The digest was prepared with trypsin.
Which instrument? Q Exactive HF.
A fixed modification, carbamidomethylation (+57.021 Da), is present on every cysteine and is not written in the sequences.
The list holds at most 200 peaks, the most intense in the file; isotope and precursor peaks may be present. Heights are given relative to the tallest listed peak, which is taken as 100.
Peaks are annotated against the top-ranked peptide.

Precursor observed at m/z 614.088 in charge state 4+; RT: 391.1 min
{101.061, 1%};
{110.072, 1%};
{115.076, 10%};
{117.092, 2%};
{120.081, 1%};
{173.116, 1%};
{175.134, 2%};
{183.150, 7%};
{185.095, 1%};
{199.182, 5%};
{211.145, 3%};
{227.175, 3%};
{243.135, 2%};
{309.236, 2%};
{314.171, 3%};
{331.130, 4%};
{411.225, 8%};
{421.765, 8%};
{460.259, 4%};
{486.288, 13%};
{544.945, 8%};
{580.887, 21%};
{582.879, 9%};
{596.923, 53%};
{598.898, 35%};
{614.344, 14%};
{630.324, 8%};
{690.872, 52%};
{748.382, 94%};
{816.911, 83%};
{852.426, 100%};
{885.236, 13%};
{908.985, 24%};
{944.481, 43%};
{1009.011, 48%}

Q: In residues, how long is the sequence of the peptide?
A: The peptide is 21 residues long.

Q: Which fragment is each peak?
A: 460.259 -> y4+, 421.765 -> y7++ +LRL, 486.288 -> y8++ +E, 690.872 -> y11++ +FFD, 748.382 -> y12++ +D, 816.911 -> y13++ +H, 544.945 -> y13+++, 852.426 -> y14++ +A, 908.985 -> y15++ +L, 944.481 -> y16++ +A, 1009.011 -> y17++ +E, 227.175 -> b2+ +LL, 199.182 -> a2+, 183.150 -> internal LP-CO, 211.145 -> internal LP, 243.135 -> internal LE, 314.171 -> internal LEA, 411.225 -> internal PLEA, 110.072 -> immonium H, 120.081 -> immonium F

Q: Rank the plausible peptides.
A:
  LLPLEALAHDFFDELRLPSTR [secure, 99%]